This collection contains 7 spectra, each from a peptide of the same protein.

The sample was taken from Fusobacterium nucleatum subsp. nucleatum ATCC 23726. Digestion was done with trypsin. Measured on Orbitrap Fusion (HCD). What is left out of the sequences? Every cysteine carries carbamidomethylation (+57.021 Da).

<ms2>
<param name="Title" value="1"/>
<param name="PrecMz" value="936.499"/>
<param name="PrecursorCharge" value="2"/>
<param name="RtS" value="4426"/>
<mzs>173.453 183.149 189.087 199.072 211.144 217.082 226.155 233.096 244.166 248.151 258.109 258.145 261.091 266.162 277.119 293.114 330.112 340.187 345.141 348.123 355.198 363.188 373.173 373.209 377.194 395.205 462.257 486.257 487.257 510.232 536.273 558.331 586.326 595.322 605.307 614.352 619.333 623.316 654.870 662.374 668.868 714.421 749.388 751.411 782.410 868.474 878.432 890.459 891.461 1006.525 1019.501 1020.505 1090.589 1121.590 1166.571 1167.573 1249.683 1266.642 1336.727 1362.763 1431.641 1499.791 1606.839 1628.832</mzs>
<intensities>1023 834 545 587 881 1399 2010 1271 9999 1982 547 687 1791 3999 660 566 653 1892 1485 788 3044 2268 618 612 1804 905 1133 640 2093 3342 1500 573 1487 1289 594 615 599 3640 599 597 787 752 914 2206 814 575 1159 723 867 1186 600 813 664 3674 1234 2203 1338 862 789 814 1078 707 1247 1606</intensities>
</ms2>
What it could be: {"HKEDIKPLEFVYEPK": "secure"}
Peak annotations: 183.149 internal PL-CO | 211.144 internal PL | 226.155 y2-H2O | 244.166 y2 | 248.151 b2-H2O | 258.145 internal KE | 266.162 b2 | 277.119 internal EF | 293.114 internal YE | 340.187 internal PLE | 355.198 y3-H2O | 373.173 internal KED | 373.209 y3 | 377.194 b3-H2O | 395.205 b3 | 486.257 internal KEDI | 487.257 internal PLEF | 510.232 b4 | 536.273 y4 | 586.326 internal PLEFV | 595.322 a5 | 605.307 b5-H2O | 619.333 b10²⁺ | 623.316 b5 | 668.868 b11²⁺ | 749.388 internal PLEFVY | 751.411 b6 | 782.410 y6 | 1006.525 y8-H2O | 1090.589 b9 | 1121.590 y9 | 1249.683 y10 | 1336.727 b11 | 1362.763 y11 | 1499.791 b12 | 1606.839 y13 | 1628.832 b13

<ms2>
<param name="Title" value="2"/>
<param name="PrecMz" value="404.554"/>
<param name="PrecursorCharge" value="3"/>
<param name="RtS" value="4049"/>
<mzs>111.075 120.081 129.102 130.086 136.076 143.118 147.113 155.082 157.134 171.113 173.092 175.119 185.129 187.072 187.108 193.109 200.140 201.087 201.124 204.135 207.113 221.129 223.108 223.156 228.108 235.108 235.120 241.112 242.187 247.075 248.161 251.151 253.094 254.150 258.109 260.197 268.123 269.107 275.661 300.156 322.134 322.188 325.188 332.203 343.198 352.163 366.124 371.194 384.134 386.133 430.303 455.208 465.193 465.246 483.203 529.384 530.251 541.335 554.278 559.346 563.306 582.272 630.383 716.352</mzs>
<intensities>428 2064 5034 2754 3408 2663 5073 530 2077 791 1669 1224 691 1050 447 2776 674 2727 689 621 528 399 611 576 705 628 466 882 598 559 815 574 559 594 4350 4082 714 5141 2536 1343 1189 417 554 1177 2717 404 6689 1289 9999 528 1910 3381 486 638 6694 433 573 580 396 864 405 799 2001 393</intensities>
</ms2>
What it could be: {"HMDVVAEGIIK": "secure"}
Peak annotations: 129.102 y1-H2O | 130.086 y1-NH3 | 143.118 internal VA-CO | 147.113 y1 | 171.113 internal VA | 173.092 internal AE-CO | 187.072 internal EG | 201.087 internal AE | 241.112 a2 | 242.187 y2-H2O | 247.075 internal MD | 258.109 internal AEG | 260.197 y2 | 269.107 b2 | 300.156 internal VAE | 366.124 b3-H2O | 371.194 internal AEGI | 384.134 b3 | 430.303 y4 | 455.208 a4 | 465.193 b4-H2O | 483.203 b4 | 541.335 y5-H2O | 554.278 a5 | 559.346 y5 | 582.272 b5 | 630.383 y6

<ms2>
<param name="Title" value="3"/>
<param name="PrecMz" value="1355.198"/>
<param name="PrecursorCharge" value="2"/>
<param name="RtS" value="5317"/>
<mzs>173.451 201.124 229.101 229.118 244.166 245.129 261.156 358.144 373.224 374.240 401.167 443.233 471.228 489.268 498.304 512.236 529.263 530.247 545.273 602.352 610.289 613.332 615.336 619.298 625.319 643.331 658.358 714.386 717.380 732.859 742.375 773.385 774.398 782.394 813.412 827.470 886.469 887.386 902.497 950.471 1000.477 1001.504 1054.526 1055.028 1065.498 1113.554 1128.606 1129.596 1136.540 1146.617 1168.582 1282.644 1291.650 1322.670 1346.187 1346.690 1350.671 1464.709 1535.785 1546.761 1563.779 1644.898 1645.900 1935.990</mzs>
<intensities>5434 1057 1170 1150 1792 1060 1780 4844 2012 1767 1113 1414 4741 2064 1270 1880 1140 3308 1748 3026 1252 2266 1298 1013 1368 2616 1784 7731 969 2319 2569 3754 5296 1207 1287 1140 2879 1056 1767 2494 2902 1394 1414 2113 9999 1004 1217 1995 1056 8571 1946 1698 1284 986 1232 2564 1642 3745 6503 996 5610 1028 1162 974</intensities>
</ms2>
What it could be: {"DIIRDEAHDATLNVPFKGDIDLNK": "secure"}
Peak annotations: 201.124 a2 | 229.118 b2 | 245.129 internal PF | 261.156 y2 | 373.224 internal PFK | 374.240 y3 | 401.167 internal GDID | 489.268 y4 | 498.304 b4 | 545.273 internal PFKGD | 602.352 y5 | 613.332 b5 | 658.358 internal PFKGDI | 717.380 y6 | 732.859 b13²⁺ | 742.375 b6 | 773.385 b14-H2O²⁺ | 774.398 y7 | 782.394 b14²⁺ | 813.412 b7 | 902.497 y8 | 950.471 b8 | 1054.526 b19²⁺ | 1055.028 b19²⁺ 13C | 1065.498 b9 | 1128.606 y10-H2O | 1129.596 y10-NH3 | 1136.540 b10 | 1146.617 y10 | 1168.582 b21²⁺ | 1322.670 a12 | 1346.187 parent-H2O²⁺ | 1346.690 parent-NH3²⁺ | 1350.671 b12 | 1464.709 b13 | 1535.785 a14 | 1546.761 b14-NH3 | 1563.779 b14 | 1644.898 y15 | 1645.900 y15 13C | 1935.990 b17

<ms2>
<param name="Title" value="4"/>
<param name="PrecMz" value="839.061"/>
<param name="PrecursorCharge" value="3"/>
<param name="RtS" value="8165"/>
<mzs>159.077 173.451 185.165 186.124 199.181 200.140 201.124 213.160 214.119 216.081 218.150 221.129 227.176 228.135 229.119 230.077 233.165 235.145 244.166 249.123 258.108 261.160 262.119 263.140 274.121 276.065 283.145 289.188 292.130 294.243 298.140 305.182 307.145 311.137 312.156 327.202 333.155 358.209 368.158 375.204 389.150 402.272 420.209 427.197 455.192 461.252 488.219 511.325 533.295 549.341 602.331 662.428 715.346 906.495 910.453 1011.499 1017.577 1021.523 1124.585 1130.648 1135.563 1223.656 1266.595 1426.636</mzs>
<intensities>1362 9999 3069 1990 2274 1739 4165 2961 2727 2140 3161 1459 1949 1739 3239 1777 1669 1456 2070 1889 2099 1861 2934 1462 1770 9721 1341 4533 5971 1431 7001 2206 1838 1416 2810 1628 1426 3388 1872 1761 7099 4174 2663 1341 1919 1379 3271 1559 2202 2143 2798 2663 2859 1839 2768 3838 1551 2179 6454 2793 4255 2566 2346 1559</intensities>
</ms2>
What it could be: {"DCLVNIGGFLCMNDEDLFLAAK": "secure"}
Peak annotations: 200.140 y2-H2O | 201.124 y2-NH3 | 218.150 y2 | 228.135 internal IGG | 262.119 internal GGF | 276.065 b2 | 289.188 y3 | 327.202 internal LVN | 375.204 internal IGGF | 389.150 b3 | 402.272 y4 | 488.219 b4 | 549.341 y5 | 662.428 y6 | 715.346 b6 | 906.495 y8 | 1021.523 y9 | 1135.563 y10 | 1266.595 y11 | 1426.636 y12

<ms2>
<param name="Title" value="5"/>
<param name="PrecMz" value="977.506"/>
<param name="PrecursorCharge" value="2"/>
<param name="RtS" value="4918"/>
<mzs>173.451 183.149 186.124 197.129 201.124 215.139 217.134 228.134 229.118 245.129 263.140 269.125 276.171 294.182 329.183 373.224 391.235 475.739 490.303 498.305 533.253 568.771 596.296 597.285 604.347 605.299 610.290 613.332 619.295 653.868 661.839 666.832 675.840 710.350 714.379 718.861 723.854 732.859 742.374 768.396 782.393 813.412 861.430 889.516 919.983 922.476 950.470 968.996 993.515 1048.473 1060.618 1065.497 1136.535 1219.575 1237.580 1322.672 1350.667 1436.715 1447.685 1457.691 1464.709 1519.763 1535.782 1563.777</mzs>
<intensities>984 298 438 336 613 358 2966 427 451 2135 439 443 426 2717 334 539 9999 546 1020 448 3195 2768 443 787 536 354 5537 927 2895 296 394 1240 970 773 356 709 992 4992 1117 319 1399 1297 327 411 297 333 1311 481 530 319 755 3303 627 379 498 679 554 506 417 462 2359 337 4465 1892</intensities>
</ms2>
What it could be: {"DIIRDEAHDATLNVPFK": "secure"}
Peak annotations: 197.129 internal VP | 201.124 a2 | 215.139 internal TL | 217.134 internal PF-CO | 228.134 internal LN | 229.118 b2 | 245.129 internal PF | 276.171 y2-H2O | 294.182 y2 | 329.183 internal TLN | 373.224 y3-H2O | 391.235 y3 | 475.739 b8²⁺ | 490.303 y4 | 498.305 b4 | 533.253 b9²⁺ | 568.771 b10²⁺ | 604.347 y5 | 610.290 b11-H2O²⁺ | 613.332 b5 | 619.295 b11²⁺ | 666.832 b12-H2O²⁺ | 675.840 b12²⁺ | 714.379 a6 | 723.854 b13-H2O²⁺ | 732.859 b13²⁺ | 742.374 b6 | 782.393 b14²⁺ | 813.412 b7 | 889.516 y8 | 922.476 a8 | 950.470 b8 | 968.996 parent-NH3²⁺ | 1048.473 b9-NH3 | 1065.497 b9 | 1136.535 b10 | 1219.575 b11-H2O | 1237.580 b11 | 1322.672 a12 | 1350.667 b12 | 1436.715 a13 | 1447.685 b13-NH3 | 1464.709 b13 | 1535.782 a14 | 1563.777 b14

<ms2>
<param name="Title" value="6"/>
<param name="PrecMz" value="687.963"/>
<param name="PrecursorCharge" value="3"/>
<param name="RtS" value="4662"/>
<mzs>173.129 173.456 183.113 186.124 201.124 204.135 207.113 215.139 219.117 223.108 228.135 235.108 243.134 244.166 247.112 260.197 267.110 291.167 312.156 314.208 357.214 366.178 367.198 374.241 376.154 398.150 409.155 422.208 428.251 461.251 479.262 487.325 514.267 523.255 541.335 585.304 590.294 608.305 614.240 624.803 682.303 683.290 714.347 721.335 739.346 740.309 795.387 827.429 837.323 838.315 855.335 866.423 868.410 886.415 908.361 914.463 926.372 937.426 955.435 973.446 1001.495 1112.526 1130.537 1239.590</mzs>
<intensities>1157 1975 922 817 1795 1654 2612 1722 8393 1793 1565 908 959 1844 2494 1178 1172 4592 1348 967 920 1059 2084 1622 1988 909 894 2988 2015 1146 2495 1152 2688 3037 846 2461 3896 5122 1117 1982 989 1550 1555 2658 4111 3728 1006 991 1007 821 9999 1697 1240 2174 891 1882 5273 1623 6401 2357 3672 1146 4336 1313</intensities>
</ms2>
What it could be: {"EIVHEMFSYADGCTMSGK": "secure"}
Peak annotations: 186.124 y2-H2O | 204.135 y2 | 207.113 internal FS-CO | 215.139 a2 | 235.108 internal FS | 243.134 b2 | 267.110 internal HE | 291.167 y3 | 314.208 a3 | 366.178 internal VHE | 398.150 internal HEM | 422.208 y4 | 461.251 b4-H2O | 479.262 b4 | 523.255 y5 | 590.294 b5-H2O | 608.305 b5 | 683.290 y6 | 721.335 b6-H2O | 739.346 b6 | 740.309 y7 | 837.323 y8-H2O | 838.315 y8-NH3 | 855.335 y8 | 868.410 b7-H2O | 886.415 b7 | 908.361 y9-H2O | 926.372 y9 | 955.435 b8-H2O | 973.446 b8
Likely co-fragmented peptide: M[Oxidation]VESSLEAFGYK (2+, m/z 688.82): 247.112 b2 | 367.198 y3 | 376.154 b3 | 514.267 y4 | 585.304 y5 | 714.347 y6 | 827.429 y7 | 914.463 y8 | 1001.495 y9 | 1130.537 y10

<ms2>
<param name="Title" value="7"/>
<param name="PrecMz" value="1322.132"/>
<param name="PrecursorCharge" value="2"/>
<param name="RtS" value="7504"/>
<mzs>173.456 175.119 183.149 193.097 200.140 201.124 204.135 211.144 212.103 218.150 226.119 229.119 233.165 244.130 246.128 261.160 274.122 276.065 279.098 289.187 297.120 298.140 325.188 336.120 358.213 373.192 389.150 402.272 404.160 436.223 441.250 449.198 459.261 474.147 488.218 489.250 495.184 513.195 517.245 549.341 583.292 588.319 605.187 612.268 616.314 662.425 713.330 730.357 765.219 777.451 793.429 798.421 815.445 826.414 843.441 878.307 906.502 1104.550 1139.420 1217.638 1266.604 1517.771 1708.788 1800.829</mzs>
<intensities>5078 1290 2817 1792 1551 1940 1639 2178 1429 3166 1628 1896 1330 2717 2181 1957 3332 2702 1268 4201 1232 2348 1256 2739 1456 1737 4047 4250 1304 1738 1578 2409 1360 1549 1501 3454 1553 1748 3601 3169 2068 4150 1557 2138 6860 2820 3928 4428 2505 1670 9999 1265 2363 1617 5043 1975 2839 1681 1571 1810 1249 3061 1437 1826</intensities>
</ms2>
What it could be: {"KDCLVNIGGFLCMNDEDLFLAAK": "secure"}
Peak annotations: 200.140 y2-H2O | 201.124 y2-NH3 | 218.150 y2 | 226.119 b2-H2O | 244.130 b2 | 289.187 y3 | 373.192 internal CLV | 389.150 internal DCL | 402.272 y4 | 404.160 b3 | 474.147 internal NDED | 488.218 internal DCLV | 489.250 a4 | 517.245 b4 | 549.341 y5 | 588.319 a5 | 616.314 b5 | 662.425 y6 | 713.330 b6-NH3 | 730.357 b6 | 777.451 y7 | 815.445 a7 | 826.414 b7-NH3 | 843.441 b7 | 906.502 y8 | 1104.550 b10 | 1217.638 b11 | 1266.604 y11 | 1800.829 y16

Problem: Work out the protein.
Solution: Tyrosine phenol-lyase (tpl, Q8RHM6).

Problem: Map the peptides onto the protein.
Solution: DIIRDEAHDATLNVPFK (142-158), DIIRDEAHDATLNVPFKGDIDLNK (142-165), EIVHEMFSYADGCTMSGK (242-259), KDCLVNIGGFLCMNDEDLFLAAK (260-282), DCLVNIGGFLCMNDEDLFLAAK (261-282), HMDVVAEGIIK (419-429), HKEDIKPLEFVYEPK (433-447).

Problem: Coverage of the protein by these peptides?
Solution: The peptides cover 91 of the 460 residues, i.e. 20%.